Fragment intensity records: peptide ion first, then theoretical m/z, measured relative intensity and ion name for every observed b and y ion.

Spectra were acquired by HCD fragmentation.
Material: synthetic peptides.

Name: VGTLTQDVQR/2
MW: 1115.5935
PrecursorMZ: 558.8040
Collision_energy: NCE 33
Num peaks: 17
157.097 9 b2+
175.119 18 y1+
258.145 29 b3+
303.178 9 y2+
323.169 2 y5++
371.229 2 b4+
373.693 6 y6++
402.246 15 y3+
430.235 4 y7++
517.273 25 y4+
645.331 38 y5+
715.362 1 b7+
746.379 100 y6+
859.463 24 y7+
942.489 1 b9+
960.511 8 y8+
1017.532 19 y9+

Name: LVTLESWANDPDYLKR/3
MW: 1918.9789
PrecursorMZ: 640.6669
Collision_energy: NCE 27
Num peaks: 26
175.119 5 y1+
213.160 30 b2+
290.184 1 y4++
303.214 1 y2+
314.207 9 b3+
396.224 12 y6++
416.298 2 y3+
453.738 1 y7++
510.759 3 y8++
546.278 8 y9++
579.361 6 y4+
639.317 9 y10++
682.833 21 y11++
694.388 2 y5+
747.355 33 y12++
791.441 35 y6+
803.897 17 y13++
829.445 2 b7+
854.420 100 y14++
903.955 10 y15++
906.468 6 y7+
1020.511 10 y8+
1091.548 11 y9+
1277.627 3 y10+
1364.659 3 y11+
1493.702 2 y12+

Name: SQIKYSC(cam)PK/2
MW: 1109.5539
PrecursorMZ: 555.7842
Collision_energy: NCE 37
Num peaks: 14
147.113 8 y1+
216.098 100 b2+
244.166 46 y2+
329.182 6 b3+
391.697 6 y6++
404.196 17 y3+
448.239 2 y7++
491.228 24 y4+
620.340 5 b5+
654.292 55 y5+
707.372 2 b6+
782.387 47 y6+
867.403 2 b7+
895.471 27 y7+

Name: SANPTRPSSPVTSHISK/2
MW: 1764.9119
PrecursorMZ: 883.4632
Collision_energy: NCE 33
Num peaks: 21
234.145 27 y2+
347.229 40 y3+
484.288 20 y4+
498.249 7 b10++
571.320 13 y5+
598.307 7 b12++
627.321 27 b6+
672.367 20 y6+
710.352 100 b14++
747.407 20 y14++
766.894 87 b15++
804.429 13 y15++
810.410 40 b16++
811.406 13 b8+
868.489 13 y8+
898.438 13 b9+
1094.559 27 b11+
1139.605 20 y11+
1195.607 33 b12+
1282.639 87 b13+
1419.698 27 b14+

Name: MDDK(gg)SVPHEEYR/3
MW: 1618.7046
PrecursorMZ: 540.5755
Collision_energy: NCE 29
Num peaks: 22
175.119 7 y1+
247.075 14 b2+
338.182 16 y2+
362.102 5 b3+
367.167 14 y5++
415.693 62 y6++
444.200 1 b7++
465.227 6 y7++
467.225 10 y3+
508.743 15 y8++
512.729 2 b8++
596.267 25 y4+
604.240 3 b4+
629.812 18 y9++
687.326 29 y10++
691.272 2 b5+
733.326 18 y5+
744.839 49 y11++
790.340 4 b6+
830.379 100 y6+
929.448 8 y7+
1016.480 16 y8+